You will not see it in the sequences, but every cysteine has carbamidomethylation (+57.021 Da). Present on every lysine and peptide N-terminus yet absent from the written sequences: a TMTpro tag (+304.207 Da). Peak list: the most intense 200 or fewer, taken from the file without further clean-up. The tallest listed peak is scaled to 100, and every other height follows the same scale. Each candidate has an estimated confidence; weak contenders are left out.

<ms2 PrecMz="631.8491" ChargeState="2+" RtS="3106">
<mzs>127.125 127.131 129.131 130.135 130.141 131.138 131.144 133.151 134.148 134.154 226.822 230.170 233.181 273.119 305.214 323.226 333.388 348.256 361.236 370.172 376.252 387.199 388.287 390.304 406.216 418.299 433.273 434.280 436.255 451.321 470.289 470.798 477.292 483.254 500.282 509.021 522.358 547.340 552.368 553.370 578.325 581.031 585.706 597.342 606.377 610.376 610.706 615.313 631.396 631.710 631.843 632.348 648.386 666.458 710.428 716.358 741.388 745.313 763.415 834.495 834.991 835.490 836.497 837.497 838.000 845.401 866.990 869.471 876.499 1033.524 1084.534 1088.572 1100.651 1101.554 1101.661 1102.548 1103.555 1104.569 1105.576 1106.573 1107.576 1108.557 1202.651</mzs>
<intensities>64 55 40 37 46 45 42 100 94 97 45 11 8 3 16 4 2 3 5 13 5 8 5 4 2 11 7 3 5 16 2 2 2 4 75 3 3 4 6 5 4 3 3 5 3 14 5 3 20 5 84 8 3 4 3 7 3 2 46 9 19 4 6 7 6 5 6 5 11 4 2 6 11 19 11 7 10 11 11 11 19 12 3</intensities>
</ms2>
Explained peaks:
  387.199 y3+
  500.282 y4+
  615.313 y5+
  716.358 y6+
  845.401 y7+
  418.299 b1+
  547.340 b2+
  648.386 b3+
  763.415 b4+
  876.499 b5+
  1088.572 b7+
  273.119 y2-NH3+
  370.172 y3-NH3+
  483.254 y4-NH3+
  390.304 a1+
  305.214 cleaved tag
  127.125 tag reporter
  127.131 tag reporter
  129.131 tag reporter
  130.135 tag reporter
  130.141 tag reporter
  131.138 tag reporter
  131.144 tag reporter
  133.151 tag reporter
  134.148 tag reporter
  134.154 tag reporter
Suggested sequence: IETDIPDR - 0.99
Monoisotopic mass: 1261.6839 Da; Precursor error: -0.2 ppm; Explained intensity: 63%; Protein match: DUF3750 domain-containing protein (Bd0758, Q6MPT3); Residues: 115-122; Species: Bdellovibrio bacteriovorus; Neutral mass: 1261.684 Da; Stretches of unproven order: P6-D7

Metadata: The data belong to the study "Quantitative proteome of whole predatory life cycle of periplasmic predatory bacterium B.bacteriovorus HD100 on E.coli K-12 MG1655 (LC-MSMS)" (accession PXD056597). Taxon: Bdellovibrio bacteriovorus HD100. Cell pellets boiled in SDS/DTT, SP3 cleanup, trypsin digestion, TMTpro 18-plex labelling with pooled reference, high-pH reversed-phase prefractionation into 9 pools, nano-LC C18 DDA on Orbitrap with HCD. Recorded for this sample: strain: HD100 and K-12 MG1655; material: cell pellet; genotype: wild type; medium: Ca/HEPES buffer. Enzyme used for proteolysis: trypsin. For these measurements the instrument was Orbitrap Fusion Lumos.